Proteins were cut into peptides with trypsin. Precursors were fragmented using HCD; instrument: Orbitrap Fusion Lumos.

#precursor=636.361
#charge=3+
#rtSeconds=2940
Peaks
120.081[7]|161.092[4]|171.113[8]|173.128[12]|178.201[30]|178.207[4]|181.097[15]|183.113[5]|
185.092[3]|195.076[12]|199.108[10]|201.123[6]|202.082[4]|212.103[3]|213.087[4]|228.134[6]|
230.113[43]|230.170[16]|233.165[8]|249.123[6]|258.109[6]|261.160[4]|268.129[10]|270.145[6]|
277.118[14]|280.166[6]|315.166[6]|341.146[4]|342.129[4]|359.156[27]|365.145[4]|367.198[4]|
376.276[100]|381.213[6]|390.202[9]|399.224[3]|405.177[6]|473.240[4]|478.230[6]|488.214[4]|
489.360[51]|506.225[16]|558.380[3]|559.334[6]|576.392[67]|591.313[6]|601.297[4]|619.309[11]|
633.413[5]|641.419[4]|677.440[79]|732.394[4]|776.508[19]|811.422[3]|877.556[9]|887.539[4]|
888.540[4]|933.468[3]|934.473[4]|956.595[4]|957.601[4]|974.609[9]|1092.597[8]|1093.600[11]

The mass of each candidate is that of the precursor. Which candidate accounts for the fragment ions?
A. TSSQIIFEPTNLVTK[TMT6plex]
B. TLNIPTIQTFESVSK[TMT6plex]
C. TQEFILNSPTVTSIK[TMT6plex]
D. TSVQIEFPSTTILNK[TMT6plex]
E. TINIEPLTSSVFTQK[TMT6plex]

C = TQEFILNSPTVTSIK[TMT6plex]. b and y ions with a match: 2 for A, 1 for B, 13 for C, 1 for D and 1 for E.

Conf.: very strong, 99%
Peak labels: 120.081 imm(F) | 171.113 internal-PT-CO | 173.128 internal-TV-CO | 181.097 internal-PT-H2O | 183.113 internal-TV-H2O | 185.092 internal-SP | 199.108 internal-PT | 201.123 internal-TV | 202.082 internal-NS | 212.103 b2-H2O | 213.087 b2-NH3 | 228.134 internal-LN | 230.113 b2 | 230.170 intact tag | 233.165 internal-FI-CO | 249.123 internal-EF-CO | 258.109 internal-QE | 261.160 internal-FI | 277.118 internal-EF | 315.166 internal-LNS | 341.146 b3-H2O | 342.129 b3-NH3 | 359.156 b3 | 376.276 y1 | 390.202 internal-EFI | 399.224 internal-PTVT | 405.177 internal-QEF | 478.230 a4 | 488.214 b4-H2O | 489.360 y2 | 506.225 b4 | 558.380 y3-H2O | 576.392 y3 | 591.313 a5 | 601.297 b5-H2O | 619.309 b5 | 677.440 y4 | 732.394 b6 | 776.508 y5 | 877.556 y6 | 933.468 b8 | 956.595 y7-H2O | 957.601 y7-H2O 13C | 974.609 y7